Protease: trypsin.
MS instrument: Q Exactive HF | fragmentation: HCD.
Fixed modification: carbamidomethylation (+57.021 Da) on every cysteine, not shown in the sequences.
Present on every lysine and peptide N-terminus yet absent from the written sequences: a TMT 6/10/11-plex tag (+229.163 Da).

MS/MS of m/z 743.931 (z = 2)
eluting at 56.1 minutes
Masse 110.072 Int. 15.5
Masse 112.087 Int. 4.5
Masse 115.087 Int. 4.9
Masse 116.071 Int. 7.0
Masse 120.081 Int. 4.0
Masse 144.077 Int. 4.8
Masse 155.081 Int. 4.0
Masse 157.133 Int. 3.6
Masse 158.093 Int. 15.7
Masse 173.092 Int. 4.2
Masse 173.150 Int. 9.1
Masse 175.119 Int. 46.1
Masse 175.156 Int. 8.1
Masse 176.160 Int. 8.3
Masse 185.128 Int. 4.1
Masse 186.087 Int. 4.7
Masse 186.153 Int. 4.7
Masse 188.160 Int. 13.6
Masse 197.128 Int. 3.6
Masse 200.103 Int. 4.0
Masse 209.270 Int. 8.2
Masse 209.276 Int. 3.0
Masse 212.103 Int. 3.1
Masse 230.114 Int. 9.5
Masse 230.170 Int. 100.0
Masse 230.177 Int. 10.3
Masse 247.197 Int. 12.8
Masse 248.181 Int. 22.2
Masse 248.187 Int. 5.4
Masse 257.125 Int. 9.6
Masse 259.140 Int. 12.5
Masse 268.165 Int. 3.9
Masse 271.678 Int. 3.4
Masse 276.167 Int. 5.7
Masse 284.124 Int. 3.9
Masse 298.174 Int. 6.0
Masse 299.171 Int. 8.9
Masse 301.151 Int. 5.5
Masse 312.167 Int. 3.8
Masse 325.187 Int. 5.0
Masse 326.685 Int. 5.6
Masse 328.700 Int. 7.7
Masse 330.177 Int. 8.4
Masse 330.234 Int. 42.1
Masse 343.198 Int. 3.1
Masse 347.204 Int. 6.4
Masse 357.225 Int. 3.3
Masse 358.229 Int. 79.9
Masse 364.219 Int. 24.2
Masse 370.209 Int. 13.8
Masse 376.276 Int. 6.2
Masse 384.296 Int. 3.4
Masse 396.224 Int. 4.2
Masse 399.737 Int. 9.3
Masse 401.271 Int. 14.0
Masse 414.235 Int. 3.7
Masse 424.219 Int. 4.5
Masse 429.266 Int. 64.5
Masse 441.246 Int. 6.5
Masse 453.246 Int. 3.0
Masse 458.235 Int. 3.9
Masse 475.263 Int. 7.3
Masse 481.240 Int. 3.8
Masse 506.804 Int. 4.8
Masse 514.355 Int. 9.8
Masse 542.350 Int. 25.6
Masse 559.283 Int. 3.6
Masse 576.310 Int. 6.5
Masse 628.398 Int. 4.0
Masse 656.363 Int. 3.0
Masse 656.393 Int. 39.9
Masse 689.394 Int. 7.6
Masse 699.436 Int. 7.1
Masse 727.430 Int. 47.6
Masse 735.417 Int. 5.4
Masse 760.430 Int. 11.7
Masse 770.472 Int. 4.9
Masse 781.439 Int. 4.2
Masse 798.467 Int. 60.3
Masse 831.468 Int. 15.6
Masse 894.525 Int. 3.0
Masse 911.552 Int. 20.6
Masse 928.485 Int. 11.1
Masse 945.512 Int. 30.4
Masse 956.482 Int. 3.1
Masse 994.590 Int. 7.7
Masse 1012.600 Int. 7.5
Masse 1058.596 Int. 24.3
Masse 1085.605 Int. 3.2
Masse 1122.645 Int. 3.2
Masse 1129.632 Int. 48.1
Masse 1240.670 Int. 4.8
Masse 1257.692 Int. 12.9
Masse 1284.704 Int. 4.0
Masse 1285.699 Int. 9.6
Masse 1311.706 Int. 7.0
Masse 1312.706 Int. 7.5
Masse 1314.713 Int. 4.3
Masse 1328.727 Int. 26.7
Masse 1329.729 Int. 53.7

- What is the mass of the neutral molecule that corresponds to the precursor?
  Take the m/z, subtract 1.00728, multiply what remains by 2, and you get 1485.847 Da.

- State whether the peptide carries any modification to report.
  Modifications to report: none.

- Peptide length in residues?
  Number of residues: 12.

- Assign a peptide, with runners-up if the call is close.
  QAINAALTQATR
Match confidence: confident
Also possible: none

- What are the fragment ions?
  112.087 Imm-R-NH3; 155.081 AT-H2O internal; 157.133 AI-CO internal; 158.093 y1-NH3; 173.092 AT internal; 175.119 y1; 185.128 AI internal; 186.087 NA internal; 200.103 QA internal; 212.103 TQ-H2O internal; 230.114 TQ internal; 230.170 whole tag; 257.125 NAA internal; 259.140 y2-NH3; 276.167 y2; 299.171 AIN internal; 301.151 TQA internal; 325.187 LTQ-H2O internal; 330.177 y3-NH3; 330.234 a1; 343.198 LTQ internal; 347.204 y3; 358.229 b1; 370.209 AINA internal; 401.271 a2; 414.235 ALTQ internal; 429.266 b2; 458.235 y4-NH3; 475.263 y4; 514.355 a3; 542.350 b3; 559.283 y5-NH3; 576.310 y5; 628.398 a4; 656.393 b4; 689.394 y6; 699.436 a5; 727.430 b5; 735.417 precursor-NH3 2+; 760.430 y7; 770.472 a6; 781.439 b6-NH3; 798.467 b6; 831.468 y8; 894.525 b7-NH3; 911.552 b7; 928.485 y9-NH3; 945.512 y9; 994.590 b8-H2O; 1012.600 b8; 1058.596 y10; 1122.645 b9-H2O; 1129.632 y11

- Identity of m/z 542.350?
  For m/z 542.350, the assignment is b3: the first 3 residues (QAI), charge 1+.